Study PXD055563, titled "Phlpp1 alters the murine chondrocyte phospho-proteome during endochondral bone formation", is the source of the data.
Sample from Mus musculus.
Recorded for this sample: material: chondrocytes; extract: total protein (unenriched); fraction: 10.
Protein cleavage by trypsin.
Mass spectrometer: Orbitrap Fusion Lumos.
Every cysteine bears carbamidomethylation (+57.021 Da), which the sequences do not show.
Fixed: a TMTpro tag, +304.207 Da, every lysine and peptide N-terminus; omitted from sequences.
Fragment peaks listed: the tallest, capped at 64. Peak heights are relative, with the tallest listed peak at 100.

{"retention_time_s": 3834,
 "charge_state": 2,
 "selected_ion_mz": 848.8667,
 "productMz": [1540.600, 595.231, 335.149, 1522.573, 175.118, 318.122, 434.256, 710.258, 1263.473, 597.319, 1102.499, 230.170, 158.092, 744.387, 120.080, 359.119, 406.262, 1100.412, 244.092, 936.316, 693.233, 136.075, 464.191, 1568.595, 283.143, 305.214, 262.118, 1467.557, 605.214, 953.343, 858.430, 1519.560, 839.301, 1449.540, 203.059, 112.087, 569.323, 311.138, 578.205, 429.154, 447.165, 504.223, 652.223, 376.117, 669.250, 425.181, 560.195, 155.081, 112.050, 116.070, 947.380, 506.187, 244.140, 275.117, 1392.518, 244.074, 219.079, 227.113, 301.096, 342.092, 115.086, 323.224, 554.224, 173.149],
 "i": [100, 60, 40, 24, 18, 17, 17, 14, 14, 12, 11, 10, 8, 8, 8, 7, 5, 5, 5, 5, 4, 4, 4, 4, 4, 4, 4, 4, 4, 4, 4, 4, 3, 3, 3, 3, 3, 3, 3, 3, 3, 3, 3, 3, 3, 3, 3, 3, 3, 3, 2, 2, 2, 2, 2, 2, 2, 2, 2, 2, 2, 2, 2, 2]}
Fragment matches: {"175.12": "y_1 +R", "335.15": "y_2 +C", "464.19": "y_3 +E", "595.23": "y_4 +M", "710.26": "y_5 +D", "839.30": "y_6 +E", "953.34": "y_7 +N", "1100.41": "y_8 +F", "1263.47": "y_9 +Y", "434.26": "b_1 +E", "597.32": "b_2 +Y", "744.39": "b_3 +F", "858.43": "b_4 +N", "1102.50": "b_6 +ED", "158.09": "y_1-NH3", "318.12": "y_2-NH3", "447.17": "y_3-NH3", "578.21": "y_4-NH3", "693.23": "y_5-NH3", "936.32": "y_7-NH3", "406.26": "a_1", "569.32": "a_2", "244.09": "NE internal", "262.12": "FN internal", "283.14": "YF-CO internal", "311.14": "YF internal", "359.12": "NED internal", "376.12": "EDM internal", "425.18": "YFN internal", "506.19": "FNED internal", "554.22": "YFNE internal", "112.09": "Imm-R-NH3", "120.08": "Imm-F", "136.08": "Imm-Y", "305.21": "whole tag"}
Best match: EYFNEDMECR
P(correct): 99%
Molecular formula: C65[13C]7H106N16[15N]2O25S2
Share of listed intensity explained: 61%
Cleavages seen: 9 of 9
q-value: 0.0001
Species: Mus musculus
Observed mass: 1695.719 Da